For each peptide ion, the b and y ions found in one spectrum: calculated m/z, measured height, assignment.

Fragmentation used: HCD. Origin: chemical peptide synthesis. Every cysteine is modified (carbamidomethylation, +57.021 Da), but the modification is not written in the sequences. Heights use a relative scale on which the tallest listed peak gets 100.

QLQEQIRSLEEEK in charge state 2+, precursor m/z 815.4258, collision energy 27
- 147.113 (Intensität 44) y1
- 242.150 (Intensität 16) b2
- 276.155 (Intensität 100) y2
- 405.198 (Intensität 47) y3
- 534.241 (Intensität 22) y4
- 694.854 (Intensität 76) y11²⁺
- 734.357 (Intensität 21) y6
- 742.373 (Intensität 55) b12²⁺
- 751.396 (Intensität 49) y12²⁺
- 890.458 (Intensität 41) y7
- 896.495 (Intensität 17) b7
- 983.527 (Intensität 10) b8
- 1003.542 (Intensität 38) y8
- 1096.611 (Intensität 16) b9
- 1131.600 (Intensität 26) y9
- 1225.654 (Intensität 52) b10
- 1260.643 (Intensität 46) y10
- 1354.696 (Intensität 79) b11
- 1388.702 (Intensität 54) y11
- 1483.739 (Intensität 47) b12
- 1501.786 (Intensität 11) y12

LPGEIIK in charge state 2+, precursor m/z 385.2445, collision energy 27
- 147.113 (Intensität 100) y1
- 211.144 (Intensität 11) b2
- 260.197 (Intensität 74) y2
- 268.166 (Intensität 14) b3
- 373.281 (Intensität 92) y3
- 502.324 (Intensität 41) y4
- 510.292 (Intensität 25) b5

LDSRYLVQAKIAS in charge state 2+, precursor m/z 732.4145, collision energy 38
- 106.050 (Intensität 5) y1
- 177.087 (Intensität 12) y2
- 229.118 (Intensität 15) b2
- 290.171 (Intensität 2) y3
- 374.703 (Intensität 8) b6²⁺
- 418.266 (Intensität 10) y4
- 424.237 (Intensität 6) b7²⁺
- 472.251 (Intensität 24) b4
- 488.267 (Intensität 6) b8²⁺
- 489.303 (Intensität 2) y5
- 523.785 (Intensität 3) b9²⁺
- 587.833 (Intensität 3) b10²⁺
- 644.375 (Intensität 45) b11²⁺
- 679.893 (Intensität 10) b12²⁺
- 748.399 (Intensität 67) b6
- 847.467 (Intensität 90) b7
- 975.526 (Intensität 100) b8
- 1046.563 (Intensität 83) b9
- 1174.658 (Intensität 34) b10

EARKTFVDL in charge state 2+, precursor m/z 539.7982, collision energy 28
- 132.102 (Intensität 11) y1
- 201.087 (Intensität 2) b2
- 247.129 (Intensität 32) y2
- 346.197 (Intensität 4) y3
- 416.737 (Intensität 23) b7²⁺
- 474.251 (Intensität 100) b8²⁺
- 475.277 (Intensität 17) y8²⁺
- 586.331 (Intensität 6) b5
- 733.399 (Intensität 18) b6
- 832.468 (Intensität 34) b7
- 947.495 (Intensität 7) b8

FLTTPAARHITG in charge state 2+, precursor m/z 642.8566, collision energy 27
- 177.087 (Intensität 5) y2
- 261.160 (Intensität 36) b2
- 362.207 (Intensität 9) b3
- 411.733 (Intensität 30) y8²⁺
- 462.257 (Intensität 15) y9²⁺
- 498.275 (Intensität 14) b9²⁺
- 512.780 (Intensität 23) y10²⁺
- 554.817 (Intensität 18) b10²⁺
- 569.322 (Intensität 8) y11²⁺
- 605.341 (Intensität 14) b11²⁺
- 822.458 (Intensität 100) y8
- 923.506 (Intensität 15) y9
- 995.542 (Intensität 11) b9
- 1024.553 (Intensität 40) y10

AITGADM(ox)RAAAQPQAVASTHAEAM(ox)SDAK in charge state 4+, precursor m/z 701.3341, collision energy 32
- 147.113 (Intensität 21) y1
- 185.128 (Intensität 87) b2
- 218.150 (Intensität 56) y2
- 286.176 (Intensität 21) b3
- 333.177 (Intensität 7) y3
- 420.209 (Intensität 9) y4
- 452.221 (Intensität 3) b9²⁺
- 487.740 (Intensität 5) b10²⁺
- 488.214 (Intensität 17) y9²⁺
- 523.258 (Intensität 8) b11²⁺
- 529.262 (Intensität 4) b6
- 538.737 (Intensität 7) y10²⁺
- 543.923 (Intensität 42) y16³⁺
- 567.244 (Intensität 5) y5
- 582.253 (Intensität 11) y11²⁺
- 587.288 (Intensität 3) b12²⁺
- 617.772 (Intensität 19) y12²⁺
- 638.281 (Intensität 15) y6
- 667.306 (Intensität 28) y13²⁺
- 702.825 (Intensität 38) y14²⁺
- 735.362 (Intensität 6) b15²⁺
- 766.854 (Intensität 13) y15²⁺
- 797.034 (Intensität 13) y23³⁺
- 815.380 (Intensität 100) y16²⁺
- 820.713 (Intensität 4) y24³⁺
- 838.361 (Intensität 31) y8
- 839.720 (Intensität 25) y25³⁺
- 862.395 (Intensität 10) b26³⁺
- 873.403 (Intensität 63) y26³⁺
- 879.410 (Intensität 9) y17²⁺
- 903.435 (Intensität 7) b9
- 974.472 (Intensität 6) b10
- 975.420 (Intensität 19) y9
- 1045.510 (Intensität 12) b11
- 1076.468 (Intensität 12) y10
- 1163.500 (Intensität 19) y11
- 1173.568 (Intensität 15) b12
- 1234.537 (Intensität 26) y12
- 1270.621 (Intensität 4) b13
- 1333.605 (Intensität 9) y13
- 1404.642 (Intensität 8) y14

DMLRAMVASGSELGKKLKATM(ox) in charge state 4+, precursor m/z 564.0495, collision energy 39
- 166.053 (Intensität 33) y1
- 247.075 (Intensität 8) b2
- 258.634 (Intensität 3) b4²⁺
- 267.101 (Intensität 27) y2
- 294.152 (Intensität 6) b5²⁺
- 338.138 (Intensität 10) y3
- 359.672 (Intensität 8) b6²⁺
- 409.207 (Intensität 2) b7²⁺
- 446.768 (Intensität 7) y8²⁺
- 455.918 (Intensität 3) y13³⁺
- 466.233 (Intensität 14) y4
- 503.310 (Intensität 15) y9²⁺
- 516.260 (Intensität 17) b4
- 516.262 (Intensität 17) b15³⁺
- 567.831 (Intensität 9) y10²⁺
- 579.317 (Intensität 15) y5
- 587.297 (Intensität 47) b5
- 611.347 (Intensität 17) y11²⁺
- 632.013 (Intensität 2) y18³⁺
- 639.858 (Intensität 33) y12²⁺
- 669.708 (Intensität 19) y19³⁺
- 683.374 (Intensität 66) y13²⁺
- 707.412 (Intensität 15) y6
- 713.388 (Intensität 3) y20³⁺
- 718.337 (Intensität 100) b6
- 718.893 (Intensität 46) y14²⁺
- 768.427 (Intensität 5) y15²⁺
- 817.406 (Intensität 43) b7
- 835.507 (Intensität 6) y7
- 888.443 (Intensität 12) b8
- 892.528 (Intensität 21) y8
- 1005.612 (Intensität 7) y9

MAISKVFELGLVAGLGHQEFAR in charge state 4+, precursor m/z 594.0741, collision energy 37
- 175.119 (Intensität 36) y1
- 203.085 (Intensität 40) b2
- 246.156 (Intensität 10) y2
- 316.169 (Intensität 15) b3
- 393.224 (Intensität 18) y3
- 394.196 (Intensität 51) y6²⁺
- 422.707 (Intensität 48) y7²⁺
- 479.249 (Intensität 16) y8²⁺
- 507.759 (Intensität 55) y9²⁺
- 522.267 (Intensität 21) y4
- 543.278 (Intensität 87) y10²⁺
- 592.812 (Intensität 40) y11²⁺
- 630.364 (Intensität 20) b6
- 649.354 (Intensität 13) y12²⁺
- 650.326 (Intensität 62) y5
- 677.865 (Intensität 19) y13²⁺
- 734.407 (Intensität 10) y14²⁺
- 777.433 (Intensität 12) b7
- 787.385 (Intensität 34) y6
- 844.406 (Intensität 100) y7
- 862.482 (Intensität 10) b17²⁺
- 872.462 (Intensität 10) y16²⁺
- 906.475 (Intensität 15) b8
- 957.490 (Intensität 10) y8
- 1014.512 (Intensität 61) y9
- 1076.581 (Intensität 15) b10
- 1085.549 (Intensität 78) y10
- 1184.617 (Intensität 32) y11
- 1354.723 (Intensität 19) y13

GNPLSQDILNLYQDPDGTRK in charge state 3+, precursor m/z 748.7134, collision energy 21
- 147.113 (Intensität 2) y1
- 172.072 (Intensität 34) b2
- 231.145 (Intensität 2) y4²⁺
- 269.124 (Intensität 23) b3
- 337.185 (Intensität 29) y6²⁺
- 382.208 (Intensität 20) b4
- 394.698 (Intensität 3) y7²⁺
- 458.728 (Intensität 2) y8²⁺
- 461.283 (Intensität 3) y4
- 469.241 (Intensität 8) b5
- 540.259 (Intensität 3) y9²⁺
- 596.801 (Intensität 2) y10²⁺
- 597.299 (Intensität 4) b6
- 653.823 (Intensität 7) y11²⁺
- 673.363 (Intensität 10) y6
- 710.365 (Intensität 12) y12²⁺
- 766.907 (Intensität 10) y13²⁺
- 788.390 (Intensität 2) y7
- 824.420 (Intensität 22) y14²⁺
- 825.410 (Intensität 9) b8
- 888.450 (Intensität 28) y15²⁺
- 916.448 (Intensität 2) y8
- 931.966 (Intensität 100) y16²⁺
- 988.508 (Intensität 17) y17²⁺
- 1037.034 (Intensität 63) y18²⁺